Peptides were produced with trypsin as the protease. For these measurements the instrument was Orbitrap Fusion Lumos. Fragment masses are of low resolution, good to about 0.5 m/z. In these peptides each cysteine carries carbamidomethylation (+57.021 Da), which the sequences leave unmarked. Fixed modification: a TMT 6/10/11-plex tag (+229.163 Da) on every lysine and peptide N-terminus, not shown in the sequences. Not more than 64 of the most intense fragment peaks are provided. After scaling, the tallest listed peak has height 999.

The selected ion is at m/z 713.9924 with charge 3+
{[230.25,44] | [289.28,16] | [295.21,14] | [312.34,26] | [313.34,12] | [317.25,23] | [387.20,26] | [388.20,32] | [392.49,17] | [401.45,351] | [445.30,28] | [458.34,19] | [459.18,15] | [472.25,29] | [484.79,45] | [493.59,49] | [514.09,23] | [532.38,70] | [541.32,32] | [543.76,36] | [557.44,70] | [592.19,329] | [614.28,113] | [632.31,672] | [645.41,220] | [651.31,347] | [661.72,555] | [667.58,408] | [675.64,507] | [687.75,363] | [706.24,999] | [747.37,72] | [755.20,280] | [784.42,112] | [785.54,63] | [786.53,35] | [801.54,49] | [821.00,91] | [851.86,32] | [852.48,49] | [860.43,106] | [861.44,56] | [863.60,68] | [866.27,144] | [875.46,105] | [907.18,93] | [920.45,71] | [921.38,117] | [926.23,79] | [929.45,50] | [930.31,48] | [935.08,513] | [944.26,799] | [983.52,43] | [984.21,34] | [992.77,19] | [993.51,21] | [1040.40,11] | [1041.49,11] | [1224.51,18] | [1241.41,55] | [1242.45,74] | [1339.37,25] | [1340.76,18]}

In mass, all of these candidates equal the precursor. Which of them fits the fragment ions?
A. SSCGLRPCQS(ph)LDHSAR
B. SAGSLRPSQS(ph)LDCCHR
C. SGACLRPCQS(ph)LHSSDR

B
For the b and y ions, the match counts are 4 for A, 19 for B and 4 for C.

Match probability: 0.98
Marked peaks: b12-H3PO4++ (706.24); y4+ (632.31); b6++ (401.45); b10-H3PO4++ (592.19); b12++ (755.20); b5+ (645.41); b14-H3PO4++ (866.27); y4-H2O+ (614.28); b6-NH3+ (784.42); y6+ (860.43); y9+ (1242.45); y5+ (747.37); b4+ (532.38); b9++ (557.44); y15-H3PO4++ (863.60); b6-NH3+ 13C (785.54); y6+ 13C (861.44); y7-H3PO4+ (929.45); b6+ (801.54); b15++ (983.52); b2+ (388.20); y3+ (472.25); b3+ (445.30); y2+ (312.34); b1+ (317.25); a1+ (289.28)